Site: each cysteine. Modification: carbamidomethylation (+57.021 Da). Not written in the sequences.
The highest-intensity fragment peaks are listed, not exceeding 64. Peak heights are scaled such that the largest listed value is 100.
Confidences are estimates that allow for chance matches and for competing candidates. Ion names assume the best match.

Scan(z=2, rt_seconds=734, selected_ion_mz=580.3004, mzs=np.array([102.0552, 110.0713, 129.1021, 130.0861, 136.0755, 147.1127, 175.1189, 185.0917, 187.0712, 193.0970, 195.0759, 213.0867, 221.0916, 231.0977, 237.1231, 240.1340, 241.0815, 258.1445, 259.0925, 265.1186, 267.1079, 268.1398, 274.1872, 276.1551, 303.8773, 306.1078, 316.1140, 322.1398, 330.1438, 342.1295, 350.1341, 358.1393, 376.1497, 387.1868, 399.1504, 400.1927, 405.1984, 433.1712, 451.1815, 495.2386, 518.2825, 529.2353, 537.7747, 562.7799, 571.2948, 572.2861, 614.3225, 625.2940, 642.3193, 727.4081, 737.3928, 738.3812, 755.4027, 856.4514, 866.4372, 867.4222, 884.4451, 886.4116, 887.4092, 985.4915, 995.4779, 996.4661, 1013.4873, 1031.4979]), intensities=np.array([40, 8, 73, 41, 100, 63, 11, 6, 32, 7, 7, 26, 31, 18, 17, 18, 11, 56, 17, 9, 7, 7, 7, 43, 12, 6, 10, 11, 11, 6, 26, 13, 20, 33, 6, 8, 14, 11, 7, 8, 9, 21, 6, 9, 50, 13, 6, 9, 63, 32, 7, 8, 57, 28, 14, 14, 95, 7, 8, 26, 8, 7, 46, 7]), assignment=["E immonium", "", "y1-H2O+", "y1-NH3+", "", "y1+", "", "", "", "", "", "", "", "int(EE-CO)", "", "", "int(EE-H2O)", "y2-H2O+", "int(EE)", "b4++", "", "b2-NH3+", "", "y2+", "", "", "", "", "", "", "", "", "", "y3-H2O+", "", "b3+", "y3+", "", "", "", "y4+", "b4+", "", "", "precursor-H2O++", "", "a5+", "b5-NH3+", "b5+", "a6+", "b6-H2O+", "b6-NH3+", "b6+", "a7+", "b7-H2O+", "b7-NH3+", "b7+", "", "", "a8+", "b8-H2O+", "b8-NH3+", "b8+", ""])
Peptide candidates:
- QRDELIEEK	99%
Mods: none
Chemical formula: C48H82N14O19
Calculated mass: 1158.5881 Da
Precursor error: -1.6 ppm
Explained intensity: 66%
Species: Homo sapiens
Stretches of unproven order: Q1-D3

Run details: Sampled organism(s): Homo sapiens. The protein sample was treated with trypsin for digestion. Measured on Q Exactive (HCD).